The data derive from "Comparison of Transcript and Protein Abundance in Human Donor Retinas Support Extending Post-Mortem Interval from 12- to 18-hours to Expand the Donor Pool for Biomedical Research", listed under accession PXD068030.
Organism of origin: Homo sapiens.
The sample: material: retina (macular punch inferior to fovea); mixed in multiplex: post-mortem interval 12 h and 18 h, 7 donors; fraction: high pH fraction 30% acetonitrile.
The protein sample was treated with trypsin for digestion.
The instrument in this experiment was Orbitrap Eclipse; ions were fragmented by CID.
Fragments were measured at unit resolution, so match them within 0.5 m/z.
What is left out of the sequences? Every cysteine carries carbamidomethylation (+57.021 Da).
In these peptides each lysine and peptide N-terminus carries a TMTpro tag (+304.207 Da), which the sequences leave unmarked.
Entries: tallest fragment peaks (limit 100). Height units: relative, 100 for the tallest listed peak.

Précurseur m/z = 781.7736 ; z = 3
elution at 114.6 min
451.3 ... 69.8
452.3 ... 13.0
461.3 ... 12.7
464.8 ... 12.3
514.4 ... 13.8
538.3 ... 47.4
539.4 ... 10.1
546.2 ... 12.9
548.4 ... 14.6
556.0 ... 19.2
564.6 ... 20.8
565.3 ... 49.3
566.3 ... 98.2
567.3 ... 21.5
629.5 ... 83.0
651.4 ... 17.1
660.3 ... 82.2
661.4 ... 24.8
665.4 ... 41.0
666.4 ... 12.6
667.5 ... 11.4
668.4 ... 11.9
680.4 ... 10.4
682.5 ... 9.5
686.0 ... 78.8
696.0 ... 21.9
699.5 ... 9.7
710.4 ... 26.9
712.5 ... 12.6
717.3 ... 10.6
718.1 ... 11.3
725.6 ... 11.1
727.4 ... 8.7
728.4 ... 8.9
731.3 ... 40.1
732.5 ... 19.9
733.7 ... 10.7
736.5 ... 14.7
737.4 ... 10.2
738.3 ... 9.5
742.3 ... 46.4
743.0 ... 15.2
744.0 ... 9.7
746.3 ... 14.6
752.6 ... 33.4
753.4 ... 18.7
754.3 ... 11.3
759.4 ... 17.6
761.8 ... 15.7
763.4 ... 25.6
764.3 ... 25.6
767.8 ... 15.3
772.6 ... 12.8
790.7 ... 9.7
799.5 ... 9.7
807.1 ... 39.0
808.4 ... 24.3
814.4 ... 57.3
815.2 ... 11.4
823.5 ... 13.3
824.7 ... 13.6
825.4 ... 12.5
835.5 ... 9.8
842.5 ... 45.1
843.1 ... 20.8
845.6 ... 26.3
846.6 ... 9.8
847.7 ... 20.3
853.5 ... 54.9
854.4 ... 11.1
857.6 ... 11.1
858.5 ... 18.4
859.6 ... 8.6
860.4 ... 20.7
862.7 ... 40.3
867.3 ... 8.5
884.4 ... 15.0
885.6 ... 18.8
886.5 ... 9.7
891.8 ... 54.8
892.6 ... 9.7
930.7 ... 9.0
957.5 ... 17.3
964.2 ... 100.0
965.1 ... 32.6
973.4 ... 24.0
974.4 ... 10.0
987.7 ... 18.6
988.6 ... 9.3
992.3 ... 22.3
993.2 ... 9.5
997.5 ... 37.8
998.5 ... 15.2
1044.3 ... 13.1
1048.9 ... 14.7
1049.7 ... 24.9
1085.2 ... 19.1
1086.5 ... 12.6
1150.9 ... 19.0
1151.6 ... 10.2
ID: DILIVVGNEIIEAPMAWR
P(correct): 0.90
Modified residues: only the fixed ones
Calculated monoisotopic mass: 2342.2993 Da
Precursor mass error: -0.1 ppm
Share of listed intensity explained: 28%
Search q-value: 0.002
Source protein: Glycine amidinotransferase, mitochondrial (GATM, P50440)
Species: Homo sapiens
Measured neutral mass: 2342.299 Da
Order not fixed by the main ion series: D1-I4, N8-E9, P14-A16
Ion assignments:
629.5,b9^2
660.3,y5
686.0,b10^2
742.3,b11^2
842.5,b13^2
665.4,y11^2
731.3,y6
807.1,b12^2
661.4,y5 M+1
973.4,y8
992.3,b16^2
860.4,y7
732.5,y6 M+1
1085.2,b17^2
858.5,b5
759.4,b4
957.5,b6
974.4,y8 M+1
859.6,b5 M+1